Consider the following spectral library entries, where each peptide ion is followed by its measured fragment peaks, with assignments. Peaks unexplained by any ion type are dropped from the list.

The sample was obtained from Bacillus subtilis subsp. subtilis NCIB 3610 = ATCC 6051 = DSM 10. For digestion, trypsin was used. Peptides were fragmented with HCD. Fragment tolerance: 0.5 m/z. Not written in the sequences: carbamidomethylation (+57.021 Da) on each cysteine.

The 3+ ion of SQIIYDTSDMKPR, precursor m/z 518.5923
216.11	999	b2
255.17	36	y2-17
266.46	85	y4(2+)
272.19	294	y2
279.16	140	y7(3+)
312.16	62	b3-17
329.25	203	b3
367.48	98	y6(2+)
400.30	144	y3
401.31	53	y3+i
417.95	321	y7(2+)
475.57	263	y8(2+)
531.24	333	y4
532.26	134	y4+i
547.77	90	y9-18(2+)
557.09	751	y9(2+)
613.73	418	y10(2+)
646.27	160	y5
647.31	61	y5+i
733.29	259	y6
734.32	117	y6+i
834.38	326	y7
835.38	191	y7+i
931.39	42	y8-18
932.43	46	y8-17
949.37	414	y8
1095.45	37	y9-17
1112.48	405	y9
How sure: near certain